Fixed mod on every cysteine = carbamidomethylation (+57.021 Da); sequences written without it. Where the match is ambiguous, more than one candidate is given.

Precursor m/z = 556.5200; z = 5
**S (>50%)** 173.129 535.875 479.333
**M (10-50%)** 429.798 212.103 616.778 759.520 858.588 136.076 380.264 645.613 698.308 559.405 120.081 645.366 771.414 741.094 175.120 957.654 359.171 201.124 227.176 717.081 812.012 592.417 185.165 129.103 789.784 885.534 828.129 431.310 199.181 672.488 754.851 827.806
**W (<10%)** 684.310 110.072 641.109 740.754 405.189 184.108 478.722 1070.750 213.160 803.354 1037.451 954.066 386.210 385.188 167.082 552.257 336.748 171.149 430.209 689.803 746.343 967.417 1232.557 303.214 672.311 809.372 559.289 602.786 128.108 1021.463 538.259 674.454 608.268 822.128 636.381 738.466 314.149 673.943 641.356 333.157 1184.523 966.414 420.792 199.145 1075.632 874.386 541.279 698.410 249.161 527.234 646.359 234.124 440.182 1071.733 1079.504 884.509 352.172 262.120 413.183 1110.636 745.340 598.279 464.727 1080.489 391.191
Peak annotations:
175.12	y1
303.21	y2
431.31	y3
559.41	y4
672.49	y5
336.75	y5++
759.52	y6
380.26	y6++
858.59	y7
429.80	y7++
957.65	y8
479.33	y8++
1070.75	y9
535.88	y9++
592.42	y10++
673.94	y11++
738.47	y12++
885.53	y14++
954.07	y15++
636.38	y15+++
717.08	y18+++
1110.64	y19++
740.75	y19+++
789.78	y20+++
201.12	b2
559.29	b5
420.79	y7-H2O++
541.28	b5-H2O
173.13	a2
171.15	int VV-CO
184.11	int PN-CO
185.17	int LV-CO
199.15	int VV
199.18	int LL-CO
212.10	int PN
213.16	int LV
227.18	int LL
234.12	int NF-CO
262.12	int NF
333.16	int NFA
359.17	int PNF
430.21	int PNFA
440.18	int FEY
110.07	imm(H)
120.08	imm(F)
136.08	imm(Y)
741.09	y19+++ M+1
Best hit: SLPNFAGGQHFFEYLLVVSLKKKR
Probability: 90%
Modified residues: none; Formula: C132H204N34O32; Calculated monoisotopic mass: 2777.5381 Da; Precursor error: +9.2 ppm; Precursor neutral mass: 2777.564 Da

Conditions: Material from Homo sapiens was analysed. Fragmentation was done with HCD.